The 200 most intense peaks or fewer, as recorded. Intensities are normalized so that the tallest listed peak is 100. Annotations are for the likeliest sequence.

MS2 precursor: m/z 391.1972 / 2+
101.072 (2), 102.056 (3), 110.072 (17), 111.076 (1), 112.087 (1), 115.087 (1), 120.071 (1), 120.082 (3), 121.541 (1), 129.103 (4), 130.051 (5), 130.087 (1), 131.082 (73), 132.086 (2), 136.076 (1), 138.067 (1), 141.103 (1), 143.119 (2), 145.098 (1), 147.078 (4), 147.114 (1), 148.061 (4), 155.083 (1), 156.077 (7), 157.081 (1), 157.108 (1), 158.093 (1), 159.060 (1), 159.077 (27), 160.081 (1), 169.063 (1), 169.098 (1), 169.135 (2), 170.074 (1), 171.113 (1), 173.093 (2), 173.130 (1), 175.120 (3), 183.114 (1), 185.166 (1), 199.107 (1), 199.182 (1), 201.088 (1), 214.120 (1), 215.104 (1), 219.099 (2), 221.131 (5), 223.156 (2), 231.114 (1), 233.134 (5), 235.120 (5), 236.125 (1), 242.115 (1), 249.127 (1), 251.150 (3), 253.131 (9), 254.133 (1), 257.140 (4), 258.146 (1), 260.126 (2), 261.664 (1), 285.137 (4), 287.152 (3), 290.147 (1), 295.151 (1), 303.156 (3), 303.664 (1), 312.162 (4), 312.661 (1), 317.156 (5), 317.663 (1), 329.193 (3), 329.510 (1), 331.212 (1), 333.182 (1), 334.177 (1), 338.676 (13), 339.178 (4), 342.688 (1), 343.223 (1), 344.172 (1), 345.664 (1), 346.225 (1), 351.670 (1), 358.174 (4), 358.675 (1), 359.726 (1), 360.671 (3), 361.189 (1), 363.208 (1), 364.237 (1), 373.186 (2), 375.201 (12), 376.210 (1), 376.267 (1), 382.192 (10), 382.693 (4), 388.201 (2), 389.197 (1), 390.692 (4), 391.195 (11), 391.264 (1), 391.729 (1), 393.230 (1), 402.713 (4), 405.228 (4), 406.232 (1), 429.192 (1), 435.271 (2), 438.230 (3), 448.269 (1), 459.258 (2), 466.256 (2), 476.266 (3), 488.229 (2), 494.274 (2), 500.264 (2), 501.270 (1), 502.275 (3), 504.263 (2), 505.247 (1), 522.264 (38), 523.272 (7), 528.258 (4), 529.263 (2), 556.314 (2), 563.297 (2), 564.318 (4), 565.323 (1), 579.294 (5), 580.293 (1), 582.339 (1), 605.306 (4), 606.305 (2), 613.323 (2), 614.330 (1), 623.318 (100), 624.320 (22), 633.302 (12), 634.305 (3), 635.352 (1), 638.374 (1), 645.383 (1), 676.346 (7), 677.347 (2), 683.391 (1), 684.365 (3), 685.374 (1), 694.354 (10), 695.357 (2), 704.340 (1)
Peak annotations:
- y1, 148.06
- y2, 219.10
- y3, 375.20
- y4, 522.26
- y5, 623.32
- y5²⁺, 312.16
- y6, 694.35
- b2, 159.08
- b3, 260.13
- b5, 563.30
- y1-H2O, 130.05
- y2-H2O, 201.09
- y3-NH3, 358.17
- y4-H2O, 504.26
- y4-NH3, 505.25
- y5-H2O, 605.31
- y5-H2O²⁺, 303.16
- y6-H2O, 676.35
- y6-H2O²⁺, 338.68
- b3-H2O, 242.12
- a2, 131.08
- precursor-H2O²⁺, 382.19
- precursor²⁺, 391.20
- internal AT-CO, 145.10
- internal AT-H2O, 155.08
- internal AT, 173.09
- internal TF-CO, 221.13
- internal TF-H2O, 231.11
- internal TF, 249.13
- internal TFR, 405.23
- internal ATFR, 476.27
- imm(E), 102.06
- imm(R-NH3), 112.09
- imm(F), 120.08
- a2 M+1, 132.09
- b2 M+1, 160.08
- y5²⁺ M+1, 312.66
- y6-H2O²⁺ M+1, 339.18
- precursor-H2O²⁺ M+1, 382.69
- internal TFR M+1, 406.23
- y4 M+1, 523.27
- y5-H2O M+1, 606.31
- y5 M+1, 624.32
- y6-H2O M+1, 677.35
- y6 M+1, 695.36
ID: SATFRAE, 99%
Monoisotopic mass: 780.3766 Da; Bonds covered: 6 of 6; From protein: Ferredoxin--NADP+ reductase (SAMN02745219_02205, A0A1M6I5J4); Location: 259-265; Neutral mass: 780.380 Da; Termini: one end was not made by the enzyme; Residues the ladder does not order: none

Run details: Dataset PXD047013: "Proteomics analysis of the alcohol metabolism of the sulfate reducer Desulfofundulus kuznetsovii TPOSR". In terms of species, the sample is from Desulfofundulus sp. TPOSR. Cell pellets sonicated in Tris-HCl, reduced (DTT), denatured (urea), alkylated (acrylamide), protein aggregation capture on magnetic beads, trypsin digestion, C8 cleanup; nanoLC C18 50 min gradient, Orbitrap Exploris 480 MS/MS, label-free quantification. Recorded for this sample: strain: TPOSR (DSM 110707); genome: GCF_011393055.1; material: cells; treatment: methanol (20 mM) as electron donor; time: mid-exponential phase. The digesting enzyme was trypsin. Instrument: Orbitrap Exploris 480 (fragmentation by HCD).